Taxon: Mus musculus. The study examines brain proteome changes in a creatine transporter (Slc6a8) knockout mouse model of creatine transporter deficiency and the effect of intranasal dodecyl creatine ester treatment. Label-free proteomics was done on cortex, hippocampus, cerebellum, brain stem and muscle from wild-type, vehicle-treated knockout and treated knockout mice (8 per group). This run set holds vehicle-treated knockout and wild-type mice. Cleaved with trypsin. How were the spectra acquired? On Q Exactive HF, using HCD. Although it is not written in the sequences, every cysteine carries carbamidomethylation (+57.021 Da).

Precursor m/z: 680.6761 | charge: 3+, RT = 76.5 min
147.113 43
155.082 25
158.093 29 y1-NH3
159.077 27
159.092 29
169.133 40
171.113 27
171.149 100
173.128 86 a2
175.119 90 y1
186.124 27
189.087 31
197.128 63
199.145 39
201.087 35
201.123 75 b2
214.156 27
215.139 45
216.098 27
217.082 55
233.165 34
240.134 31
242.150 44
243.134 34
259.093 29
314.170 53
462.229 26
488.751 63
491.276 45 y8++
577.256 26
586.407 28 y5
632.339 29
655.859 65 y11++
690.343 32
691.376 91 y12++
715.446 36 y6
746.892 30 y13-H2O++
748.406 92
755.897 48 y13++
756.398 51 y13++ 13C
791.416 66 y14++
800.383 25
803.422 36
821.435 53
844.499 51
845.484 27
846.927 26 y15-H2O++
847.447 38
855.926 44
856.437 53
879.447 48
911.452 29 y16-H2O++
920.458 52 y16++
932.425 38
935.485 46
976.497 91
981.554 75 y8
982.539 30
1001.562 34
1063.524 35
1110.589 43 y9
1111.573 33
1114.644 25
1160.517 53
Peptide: SLEEAEASLEHEEGKILR (0.99)
PTMs: none
Formula: C86H142N24O33
Monoisotopic mass: 2039.0171 Da
Error: -5.2 ppm
Protein: Myosin-4 (Myh4, Q5SX39)
Protein's organism: Mus musculus
Precursor neutral mass: 2039.006 Da
Termini: one end was not made by the enzyme